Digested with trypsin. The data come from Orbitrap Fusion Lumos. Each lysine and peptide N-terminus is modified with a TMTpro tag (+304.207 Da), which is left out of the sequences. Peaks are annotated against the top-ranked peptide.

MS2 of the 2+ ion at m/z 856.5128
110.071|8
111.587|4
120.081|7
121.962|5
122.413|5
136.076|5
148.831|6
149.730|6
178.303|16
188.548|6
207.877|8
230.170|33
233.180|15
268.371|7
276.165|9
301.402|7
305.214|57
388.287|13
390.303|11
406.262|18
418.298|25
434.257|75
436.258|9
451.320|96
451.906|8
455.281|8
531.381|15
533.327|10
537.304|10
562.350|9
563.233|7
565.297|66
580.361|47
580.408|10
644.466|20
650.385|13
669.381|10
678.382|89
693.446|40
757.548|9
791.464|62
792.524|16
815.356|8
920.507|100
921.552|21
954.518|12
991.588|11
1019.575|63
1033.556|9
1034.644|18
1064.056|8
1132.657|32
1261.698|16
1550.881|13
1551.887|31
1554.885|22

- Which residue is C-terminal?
  Lysine, i.e. K.

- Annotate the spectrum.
  whole tag: 305.214
a1: 406.262
b1: 434.257
y1: 451.320
a2: 537.304
y2-H2O: 562.350
b2: 565.297
y2: 580.361
a3: 650.385
b3: 678.382
y3: 693.446
b4: 791.464
b5: 920.507
y5: 921.552
b6: 1019.575
y6: 1034.644
b7: 1132.657
b8: 1261.698

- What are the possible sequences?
  EMLIEVIEK
Confidence: 0.99

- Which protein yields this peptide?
  AP-3 complex subunit beta-1 (Ap3b1, Q9Z1T1), residues 186 to 194.

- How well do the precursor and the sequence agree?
  Compared with the calculated m/z (856.5116), the error amounts to +1.4 ppm.

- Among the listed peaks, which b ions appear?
  b1, b2, b3, b4, b5, b6, b7 and b8.

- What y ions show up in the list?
  y1, y2, y3, y5 and y6.